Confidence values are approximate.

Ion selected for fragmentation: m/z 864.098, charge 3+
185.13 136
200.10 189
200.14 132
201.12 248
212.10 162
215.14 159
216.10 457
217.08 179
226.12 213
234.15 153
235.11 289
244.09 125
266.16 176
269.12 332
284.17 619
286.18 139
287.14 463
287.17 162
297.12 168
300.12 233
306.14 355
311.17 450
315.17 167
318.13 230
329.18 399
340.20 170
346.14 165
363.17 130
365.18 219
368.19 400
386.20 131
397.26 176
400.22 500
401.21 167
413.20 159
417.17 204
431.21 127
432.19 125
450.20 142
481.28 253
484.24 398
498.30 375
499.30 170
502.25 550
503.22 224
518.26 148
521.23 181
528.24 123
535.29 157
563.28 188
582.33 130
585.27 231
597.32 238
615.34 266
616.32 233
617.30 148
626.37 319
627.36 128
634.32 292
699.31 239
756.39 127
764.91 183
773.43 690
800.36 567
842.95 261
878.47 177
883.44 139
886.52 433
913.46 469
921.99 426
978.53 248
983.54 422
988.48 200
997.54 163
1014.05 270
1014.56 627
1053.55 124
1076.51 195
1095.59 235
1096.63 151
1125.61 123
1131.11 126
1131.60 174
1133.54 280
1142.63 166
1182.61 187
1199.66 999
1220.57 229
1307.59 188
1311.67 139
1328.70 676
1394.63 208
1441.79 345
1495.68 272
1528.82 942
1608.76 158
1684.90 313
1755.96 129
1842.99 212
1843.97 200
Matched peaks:
234.15	y2 +SK
365.18	y3 +M
528.24	y4 +Y
585.27	y5 +G
699.31	y6 +N
800.36	y7 +T
913.46	y8 +I
1076.51	y9 +Y
1133.54	y10 +G
1220.57	y11 +S
1307.59	y12 +S
1394.63	y13 +S
1495.68	y14 +T
1608.76	y15 +I
988.48	y19^2+
217.08	b2 +TD
318.13	b3 +T
431.21	b4 +I
502.25	b5 +A
615.34	b6 +I
883.44	b9 +PNG
1095.59	b11 +VI
300.12	b3-H2O
413.20	b4-H2O
484.24	b5-H2O
597.32	b6-H2O
269.12	int(PNG)
286.18	int(TIA)
311.17	int(ITN-H2O)
329.18	int(ITN)
368.19	int(PNGV)
386.20	int(ITNG)
481.28	int(PNGVI)
582.33	int(PNGVIT)
Peptide call: TDTIAIPNGVITSSSGYITNGYMSK
Assignment confidence: 99%
Mods: none
Intensity explained: 33%
Cleavages seen: 20 of 24
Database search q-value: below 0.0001
Protein: FMR1-interacting protein NUFIP2 (Nufip2, Q5F2E7)
Species: Mus musculus
Residues the ladder does not order: T1-D2, P7-G9, S24-K25

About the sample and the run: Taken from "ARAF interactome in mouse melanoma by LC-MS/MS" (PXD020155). Sample source (organism): Mus musculus. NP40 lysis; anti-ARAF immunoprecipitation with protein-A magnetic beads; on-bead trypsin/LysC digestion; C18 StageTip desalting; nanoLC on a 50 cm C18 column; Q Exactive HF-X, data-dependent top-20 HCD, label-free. Sample conditions: strain: NRAS-mutated mouse melanoma cells; material: cultured melanoma cells; medium: HAM F-12 with 10% fetal bovine serum; extract: anti-ARAF immunoprecipitation, on-bead tryptic digest. Enzyme: trypsin. Mass spectrometer Q Exactive HF-X, fragmentation HCD.